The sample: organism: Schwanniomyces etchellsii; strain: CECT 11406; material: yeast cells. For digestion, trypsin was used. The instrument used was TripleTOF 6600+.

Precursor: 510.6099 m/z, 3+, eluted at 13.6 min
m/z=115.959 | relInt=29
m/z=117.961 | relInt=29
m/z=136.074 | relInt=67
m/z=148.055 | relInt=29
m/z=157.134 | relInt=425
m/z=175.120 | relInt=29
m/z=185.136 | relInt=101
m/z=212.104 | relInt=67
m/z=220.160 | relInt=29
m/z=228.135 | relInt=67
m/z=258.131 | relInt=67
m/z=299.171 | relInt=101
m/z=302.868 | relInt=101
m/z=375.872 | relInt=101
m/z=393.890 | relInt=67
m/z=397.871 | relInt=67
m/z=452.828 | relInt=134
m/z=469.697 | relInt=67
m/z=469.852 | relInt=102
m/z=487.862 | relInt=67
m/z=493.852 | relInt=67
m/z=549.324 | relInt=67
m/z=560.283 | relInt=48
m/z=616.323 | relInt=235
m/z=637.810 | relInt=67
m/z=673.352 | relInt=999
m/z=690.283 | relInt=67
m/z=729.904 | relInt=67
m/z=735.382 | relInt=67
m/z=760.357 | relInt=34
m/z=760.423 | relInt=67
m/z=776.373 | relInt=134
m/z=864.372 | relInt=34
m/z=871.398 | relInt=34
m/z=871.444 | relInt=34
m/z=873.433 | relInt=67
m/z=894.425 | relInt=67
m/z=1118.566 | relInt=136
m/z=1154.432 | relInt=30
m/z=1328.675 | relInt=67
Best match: ALNLTQEELDKQK (prob. 0.90)
Precursor mass error: -1.2 ppm | Backbone bonds with an ion: 5 of 12 | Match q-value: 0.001 | Order not fixed by the main ion series: T5-E7, E8-K13
Matched peaks: a2 at 157.134 | int(LN) at 228.135 | b3 at 299.171 | y10++ at 616.323 | y11++ at 673.352 | y12++ at 729.904 | y6 at 760.423 | y7-H2O at 871.444 | y9 at 1118.566 | y11-NH3 at 1328.675